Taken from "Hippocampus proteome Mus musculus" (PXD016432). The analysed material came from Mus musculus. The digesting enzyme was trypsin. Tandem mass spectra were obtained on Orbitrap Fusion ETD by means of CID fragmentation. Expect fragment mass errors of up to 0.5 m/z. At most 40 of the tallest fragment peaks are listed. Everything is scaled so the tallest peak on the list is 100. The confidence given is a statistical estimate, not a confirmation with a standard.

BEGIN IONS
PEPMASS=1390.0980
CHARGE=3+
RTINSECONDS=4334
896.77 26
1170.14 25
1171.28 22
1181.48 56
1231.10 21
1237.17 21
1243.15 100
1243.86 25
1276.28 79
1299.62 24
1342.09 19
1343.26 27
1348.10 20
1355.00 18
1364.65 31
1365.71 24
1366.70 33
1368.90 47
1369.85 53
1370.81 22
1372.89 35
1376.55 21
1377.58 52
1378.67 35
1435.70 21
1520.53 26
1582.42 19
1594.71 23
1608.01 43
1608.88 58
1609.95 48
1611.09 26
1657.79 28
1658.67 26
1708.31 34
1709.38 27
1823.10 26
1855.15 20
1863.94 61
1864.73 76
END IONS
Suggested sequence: QVDVPTLTGAFGILASHVPTLQ(+0.98)VLRPGLVVVHTEDGTTTK, probability 60%
Observed mass: 4167.272 Da
Marked peaks: 1823.10 is y17; 1181.48 is y22++; 1231.10 is y23++; 1343.26 is y25++; 1435.70 is y27++; 1520.53 is y29++; 1657.79 is y32++; 1708.31 is y33++; 1863.94 is y36++; 1243.15 is y36+++; 1276.28 is y37+++; 1855.15 is y36-H2O++; 1376.55 is b27-H2O++; 1299.62 is b13 or y24++